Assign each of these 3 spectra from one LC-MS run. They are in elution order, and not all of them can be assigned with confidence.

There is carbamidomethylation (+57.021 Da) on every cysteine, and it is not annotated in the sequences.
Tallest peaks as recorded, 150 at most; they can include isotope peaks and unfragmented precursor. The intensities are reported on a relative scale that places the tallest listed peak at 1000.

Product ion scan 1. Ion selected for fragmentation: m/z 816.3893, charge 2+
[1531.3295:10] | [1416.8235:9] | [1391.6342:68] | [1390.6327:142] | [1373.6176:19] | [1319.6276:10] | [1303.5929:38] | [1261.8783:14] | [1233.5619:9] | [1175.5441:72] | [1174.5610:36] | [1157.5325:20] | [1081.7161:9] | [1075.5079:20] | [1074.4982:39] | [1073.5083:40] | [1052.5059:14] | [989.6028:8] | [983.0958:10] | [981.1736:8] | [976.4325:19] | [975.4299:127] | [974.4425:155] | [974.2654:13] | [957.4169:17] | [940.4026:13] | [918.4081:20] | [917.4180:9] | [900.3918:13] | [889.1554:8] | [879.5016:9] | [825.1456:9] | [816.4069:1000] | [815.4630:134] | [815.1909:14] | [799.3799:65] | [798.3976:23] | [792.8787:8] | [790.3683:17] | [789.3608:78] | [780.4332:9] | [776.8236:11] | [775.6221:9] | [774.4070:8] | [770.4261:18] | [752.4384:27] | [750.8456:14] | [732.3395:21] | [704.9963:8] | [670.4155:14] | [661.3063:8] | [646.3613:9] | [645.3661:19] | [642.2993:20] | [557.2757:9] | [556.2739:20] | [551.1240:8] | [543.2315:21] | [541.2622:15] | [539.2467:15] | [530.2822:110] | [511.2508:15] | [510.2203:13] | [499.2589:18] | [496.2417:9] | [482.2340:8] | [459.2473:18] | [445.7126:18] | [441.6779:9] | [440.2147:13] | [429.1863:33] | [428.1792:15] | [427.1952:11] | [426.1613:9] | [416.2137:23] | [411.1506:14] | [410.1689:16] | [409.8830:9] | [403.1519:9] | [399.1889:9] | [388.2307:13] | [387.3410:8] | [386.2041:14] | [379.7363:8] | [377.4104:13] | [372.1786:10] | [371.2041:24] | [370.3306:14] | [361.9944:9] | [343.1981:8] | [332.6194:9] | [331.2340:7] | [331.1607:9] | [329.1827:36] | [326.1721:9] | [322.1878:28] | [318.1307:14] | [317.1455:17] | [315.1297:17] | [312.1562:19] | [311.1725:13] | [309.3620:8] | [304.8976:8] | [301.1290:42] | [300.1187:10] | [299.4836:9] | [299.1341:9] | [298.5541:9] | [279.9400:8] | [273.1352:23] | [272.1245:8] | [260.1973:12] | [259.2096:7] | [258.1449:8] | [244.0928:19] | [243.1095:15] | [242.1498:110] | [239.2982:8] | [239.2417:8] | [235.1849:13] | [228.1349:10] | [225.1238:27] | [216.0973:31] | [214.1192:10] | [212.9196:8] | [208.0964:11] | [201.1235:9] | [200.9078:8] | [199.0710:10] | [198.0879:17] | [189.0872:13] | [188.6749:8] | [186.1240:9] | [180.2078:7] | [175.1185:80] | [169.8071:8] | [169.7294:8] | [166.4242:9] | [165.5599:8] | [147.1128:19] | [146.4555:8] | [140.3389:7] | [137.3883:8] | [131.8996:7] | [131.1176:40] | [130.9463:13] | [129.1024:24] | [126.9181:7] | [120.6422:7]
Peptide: IQSQ[Deamidated]TVGQGSDAHFR (very likely, 95%)
Calculated mass: 1630.7699 Da; Explained intensity: 31%; Source protein: Titin (TTN, Q8WZ42); Order taken from the database: I1-Q2, S10-D11
Ion assignments:
175.12: y1
198.09: internal QS-H2O
201.12: internal TV
216.10: internal QS
225.12: b2-NH3
242.15: b2
243.11: internal GQG
258.14: internal TVG
300.12: internal SQ[Deamidated]T-H2O
311.17: b3-H2O
312.16: b3-NH3
318.13: internal SQ[Deamidated]T
322.19: y2
329.18: b3
386.20: internal TVGQ
440.21: b4-H2O
459.25: y3
530.28: y4
541.26: b5-H2O
732.34: y6
750.85: y14-H2O^2+
789.36: y7
790.37: y7 13C
900.39: y8-NH3
917.42: y8
957.42: y9-NH3
974.44: y9
1073.51: y10
1157.53: y11-NH3
1174.56: y11
1303.59: y12
1373.62: y13-NH3
1390.63: y13
1391.63: y13 13C

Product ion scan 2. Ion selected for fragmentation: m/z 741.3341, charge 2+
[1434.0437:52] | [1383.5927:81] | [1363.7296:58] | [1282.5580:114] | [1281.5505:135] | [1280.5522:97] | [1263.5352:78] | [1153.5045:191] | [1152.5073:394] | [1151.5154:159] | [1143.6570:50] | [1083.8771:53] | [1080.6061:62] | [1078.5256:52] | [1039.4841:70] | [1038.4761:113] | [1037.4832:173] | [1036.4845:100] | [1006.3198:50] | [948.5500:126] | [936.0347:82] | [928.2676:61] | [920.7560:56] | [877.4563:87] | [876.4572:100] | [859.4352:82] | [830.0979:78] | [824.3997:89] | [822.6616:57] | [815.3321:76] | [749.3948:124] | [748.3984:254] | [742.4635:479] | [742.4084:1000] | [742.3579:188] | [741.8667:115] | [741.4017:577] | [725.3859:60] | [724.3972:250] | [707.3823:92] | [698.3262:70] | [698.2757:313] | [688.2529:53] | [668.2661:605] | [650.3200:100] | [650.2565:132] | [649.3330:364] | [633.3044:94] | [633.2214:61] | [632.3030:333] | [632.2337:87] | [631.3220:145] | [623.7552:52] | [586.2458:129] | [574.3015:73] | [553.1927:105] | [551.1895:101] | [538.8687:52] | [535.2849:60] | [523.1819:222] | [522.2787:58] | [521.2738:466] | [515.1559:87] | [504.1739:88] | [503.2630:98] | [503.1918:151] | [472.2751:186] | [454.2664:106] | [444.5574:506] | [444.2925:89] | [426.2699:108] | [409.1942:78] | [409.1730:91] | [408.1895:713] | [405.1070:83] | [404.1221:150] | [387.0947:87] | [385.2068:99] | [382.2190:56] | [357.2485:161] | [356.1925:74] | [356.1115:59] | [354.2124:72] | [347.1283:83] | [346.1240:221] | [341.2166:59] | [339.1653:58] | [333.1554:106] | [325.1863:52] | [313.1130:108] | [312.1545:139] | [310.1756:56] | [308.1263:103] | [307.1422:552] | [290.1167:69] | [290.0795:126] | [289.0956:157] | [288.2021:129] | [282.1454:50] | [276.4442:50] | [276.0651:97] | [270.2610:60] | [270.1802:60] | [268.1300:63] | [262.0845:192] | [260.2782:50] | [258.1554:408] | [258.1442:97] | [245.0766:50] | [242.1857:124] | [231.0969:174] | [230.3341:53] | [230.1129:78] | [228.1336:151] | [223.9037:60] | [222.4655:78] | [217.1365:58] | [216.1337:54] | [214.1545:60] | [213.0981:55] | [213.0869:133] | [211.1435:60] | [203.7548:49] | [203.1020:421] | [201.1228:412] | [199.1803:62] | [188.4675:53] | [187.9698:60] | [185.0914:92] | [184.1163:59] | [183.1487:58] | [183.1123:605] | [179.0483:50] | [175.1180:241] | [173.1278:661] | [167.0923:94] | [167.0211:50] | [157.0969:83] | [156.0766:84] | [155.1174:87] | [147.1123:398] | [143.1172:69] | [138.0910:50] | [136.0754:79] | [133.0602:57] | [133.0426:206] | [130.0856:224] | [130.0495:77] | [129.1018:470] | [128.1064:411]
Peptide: VTEDCQVQLTCK isolated at M+1 (likely, 80%) or VTEDCQ[Deamidated]VQLTCK (long shot, 10%)
Source protein: Myomesin-3 (MYOM3, Q5VTT5)
Ion assignments (first sequence):
129.10: y1-H2O
130.09: y1-NH3
133.04: imm C(cam)
147.11: y1
173.13: a2
183.11: b2-H2O
184.12: b2-H2O 13C
201.12: b2
290.12: y2-NH3
307.14: y2
312.15: b3-H2O
341.22: internal VQL
346.12: internal TED
347.13: internal TED 13C
356.19: internal QVQ
387.09: internal EDC-H2O
404.12: internal DCQ
405.11: internal EDC
408.19: y3
409.19: y3 13C
503.19: internal DCQV
503.26: y4-H2O
521.27: y4
522.28: y4 13C
631.32: y5-H2O
632.30: y5-NH3
633.30: y5-NH3 13C
649.33: y5
748.40: y6
749.39: y6 13C
859.44: y7-NH3
876.46: y7
877.46: y7 13C
1036.48: y8
1037.48: y8 13C
1151.52: y9
1263.54: y10-NH3
1280.55: y10
1281.55: y10 13C
1282.56: y10 13C2

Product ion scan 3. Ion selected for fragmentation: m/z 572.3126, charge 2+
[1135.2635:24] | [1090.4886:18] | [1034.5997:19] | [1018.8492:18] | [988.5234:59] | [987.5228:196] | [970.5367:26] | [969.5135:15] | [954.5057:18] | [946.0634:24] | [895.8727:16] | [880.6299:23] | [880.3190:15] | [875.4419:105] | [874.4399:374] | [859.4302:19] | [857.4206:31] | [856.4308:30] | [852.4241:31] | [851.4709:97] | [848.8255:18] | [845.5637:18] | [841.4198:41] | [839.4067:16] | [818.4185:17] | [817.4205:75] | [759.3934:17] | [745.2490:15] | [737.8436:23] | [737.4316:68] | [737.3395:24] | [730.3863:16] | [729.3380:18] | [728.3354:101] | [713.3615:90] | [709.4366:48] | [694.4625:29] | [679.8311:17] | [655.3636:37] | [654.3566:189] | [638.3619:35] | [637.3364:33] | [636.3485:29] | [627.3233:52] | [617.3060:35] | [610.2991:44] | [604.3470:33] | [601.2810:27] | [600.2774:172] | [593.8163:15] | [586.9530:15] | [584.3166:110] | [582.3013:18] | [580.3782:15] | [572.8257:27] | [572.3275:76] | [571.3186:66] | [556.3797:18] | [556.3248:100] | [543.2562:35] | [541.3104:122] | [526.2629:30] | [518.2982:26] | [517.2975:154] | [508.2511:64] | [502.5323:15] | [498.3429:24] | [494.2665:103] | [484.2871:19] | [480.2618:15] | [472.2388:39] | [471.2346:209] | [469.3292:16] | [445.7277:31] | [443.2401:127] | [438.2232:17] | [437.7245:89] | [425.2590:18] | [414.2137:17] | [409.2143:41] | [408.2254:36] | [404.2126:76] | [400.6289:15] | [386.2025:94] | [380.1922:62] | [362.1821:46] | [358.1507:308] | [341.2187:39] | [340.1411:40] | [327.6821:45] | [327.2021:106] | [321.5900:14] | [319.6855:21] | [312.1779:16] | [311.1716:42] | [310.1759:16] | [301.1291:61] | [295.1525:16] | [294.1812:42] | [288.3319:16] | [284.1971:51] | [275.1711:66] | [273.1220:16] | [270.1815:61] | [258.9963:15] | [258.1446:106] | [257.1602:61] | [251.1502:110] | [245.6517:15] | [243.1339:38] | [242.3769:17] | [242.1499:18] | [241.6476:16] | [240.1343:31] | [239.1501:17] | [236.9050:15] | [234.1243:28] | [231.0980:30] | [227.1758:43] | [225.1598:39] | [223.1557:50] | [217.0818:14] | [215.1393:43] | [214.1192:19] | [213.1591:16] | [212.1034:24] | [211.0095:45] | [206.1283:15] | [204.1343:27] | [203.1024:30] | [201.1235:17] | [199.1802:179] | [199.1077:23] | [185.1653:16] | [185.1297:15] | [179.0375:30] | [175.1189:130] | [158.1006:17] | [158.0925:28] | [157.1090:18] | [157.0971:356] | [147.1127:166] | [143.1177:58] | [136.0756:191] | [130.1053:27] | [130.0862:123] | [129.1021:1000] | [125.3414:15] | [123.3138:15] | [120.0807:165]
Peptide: [Carbamyl]-IIGYHLEQK (near certain, 99%)
Calculated mass: 1142.6084 Da; Explained intensity: 59%; Source protein: Titin (TTN, Q8WZ42); Order taken from the database: none
Ion assignments:
129.10: a1
130.09: y1-NH3
130.11: a1 13C
136.08: imm Y
147.11: y1
157.10: b1
158.10: b1 13C
215.14: internal LE-CO
223.16: internal HL-CO
243.13: internal LE
251.15: internal HL
257.16: y2-H2O
258.14: y2-NH3
270.18: b2
275.17: y2
301.13: internal YH
327.20: b3
327.68: y5^2+
358.15: internal GYH
362.18: internal HLE-H2O
380.19: internal HLE
386.20: y3-H2O
404.21: y3
409.21: y6^2+
414.21: internal YHL
437.72: y7^2+
438.22: y7^2+ 13C
471.23: internal IGYH
472.24: internal IGYH 13C
494.27: y8^2+
508.25: internal HLEQ
517.30: y4
518.30: y4 13C
543.26: internal YHLE
627.32: b5
636.35: y5-H2O
637.34: y5-NH3
654.36: y5
655.36: y5 13C
817.42: y6
818.42: y6 13C
856.43: y7-H2O
857.42: y7-NH3
874.44: y7
875.44: y7 13C
969.51: y8-H2O
987.52: y8
988.52: y8 13C

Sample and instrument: organism=Homo sapiens. The peptides come from proteins digested with trypsin. The peptide ions were fragmented by HCD.